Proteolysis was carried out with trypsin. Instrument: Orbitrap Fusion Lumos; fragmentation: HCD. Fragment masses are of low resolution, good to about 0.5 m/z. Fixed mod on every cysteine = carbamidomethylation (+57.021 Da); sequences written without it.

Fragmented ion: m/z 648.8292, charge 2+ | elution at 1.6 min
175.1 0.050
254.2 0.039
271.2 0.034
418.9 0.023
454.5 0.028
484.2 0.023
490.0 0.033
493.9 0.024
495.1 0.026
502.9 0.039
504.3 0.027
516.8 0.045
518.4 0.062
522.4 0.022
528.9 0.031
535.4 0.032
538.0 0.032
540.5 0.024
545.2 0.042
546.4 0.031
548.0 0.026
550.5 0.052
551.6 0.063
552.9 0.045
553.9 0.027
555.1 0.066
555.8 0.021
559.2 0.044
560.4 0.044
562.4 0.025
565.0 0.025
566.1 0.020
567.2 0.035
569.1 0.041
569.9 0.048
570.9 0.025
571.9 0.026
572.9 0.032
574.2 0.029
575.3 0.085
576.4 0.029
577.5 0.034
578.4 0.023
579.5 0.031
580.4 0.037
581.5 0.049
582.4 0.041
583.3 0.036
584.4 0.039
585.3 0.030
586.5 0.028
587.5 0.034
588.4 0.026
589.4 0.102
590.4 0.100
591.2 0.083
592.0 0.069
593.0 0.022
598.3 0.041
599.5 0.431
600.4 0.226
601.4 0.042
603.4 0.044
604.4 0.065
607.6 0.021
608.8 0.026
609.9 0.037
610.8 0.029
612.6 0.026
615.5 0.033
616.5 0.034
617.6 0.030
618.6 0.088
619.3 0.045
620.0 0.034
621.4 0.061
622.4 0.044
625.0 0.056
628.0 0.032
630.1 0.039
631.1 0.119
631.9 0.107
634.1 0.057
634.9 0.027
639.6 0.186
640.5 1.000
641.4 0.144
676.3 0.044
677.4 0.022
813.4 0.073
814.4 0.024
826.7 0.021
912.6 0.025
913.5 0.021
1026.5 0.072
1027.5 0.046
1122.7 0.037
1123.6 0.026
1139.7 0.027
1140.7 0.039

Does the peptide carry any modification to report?
No modifications to list.

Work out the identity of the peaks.
175.1 y_1 +R; 518.4 y_6; 589.4 y_7 +A; 676.3 y_8 +S; 813.4 y_9 +H; 912.6 y_10 +V; 1026.5 y_11 +N; 271.2 b_2 +NR; 484.2 b_4 +NV; 621.4 b_5 +H; 1122.7 b_12; 254.2 b_2-NH3; 603.4 b_5-H2O; 604.4 b_5-NH3; 639.6 precursor-H2O^2; 677.4 y_8 13C; 814.4 y_9 13C; 1027.5 y_11 13C; 1123.6 b_12 13C

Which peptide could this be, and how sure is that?
NRNVHSAGAAGSR
P(correct): 0.99
Alternatives: none in contention

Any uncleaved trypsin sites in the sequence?
1 altogether: after R2.

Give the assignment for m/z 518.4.
At m/z 518.4: y_6, corresponding to the last 6 residues (GAAGSR), charge 1+.

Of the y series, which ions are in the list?
y1, y6, y7, y8, y9, y10 and y11.